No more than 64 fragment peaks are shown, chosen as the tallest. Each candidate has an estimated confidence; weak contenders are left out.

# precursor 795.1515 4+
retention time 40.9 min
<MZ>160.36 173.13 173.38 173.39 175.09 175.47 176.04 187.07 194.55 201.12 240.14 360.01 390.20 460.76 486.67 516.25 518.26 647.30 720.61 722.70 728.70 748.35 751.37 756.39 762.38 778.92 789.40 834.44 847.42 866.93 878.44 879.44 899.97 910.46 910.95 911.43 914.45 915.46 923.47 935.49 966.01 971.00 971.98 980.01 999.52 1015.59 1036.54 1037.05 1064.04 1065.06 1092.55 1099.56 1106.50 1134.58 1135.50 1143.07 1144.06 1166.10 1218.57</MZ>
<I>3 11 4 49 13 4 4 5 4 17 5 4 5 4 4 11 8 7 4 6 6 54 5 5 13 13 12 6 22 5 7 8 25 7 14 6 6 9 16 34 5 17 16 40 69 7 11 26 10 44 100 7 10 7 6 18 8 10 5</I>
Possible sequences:
  ISDIHDLPSATFGPHGSLLLGW[Oxidation]VTEQGDAK | toss-up, 40%
  other | toss-up, 60%
Labelled peaks: a2+ (173.13); b2+ (201.12); y4+ (390.20); y9-H2O++ (516.25); y5+ (518.26); y6+ (647.30); y7+ (748.35); y8+ (847.42); b17++ (866.93); b18-H2O++ (914.45); b18++ (923.47); b19-H2O++ (971.00); b19++ (980.01); b20++ (1036.54); b20++ isotope (1037.05); b21++ (1065.06); y10+ (1106.50); y22++ (1144.06); b22++ (1166.10)

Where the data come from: Organism: Ferrimicrobium acidiphilum DSM 19497. Sample details: run type: fraction series; strain: DSM 19497; material: cells; fraction: basic reverse phase fraction 03. The peptides come from proteins digested with trypsin. The measurements used Orbitrap Fusion as the mass spectrometer and HCD for fragmentation.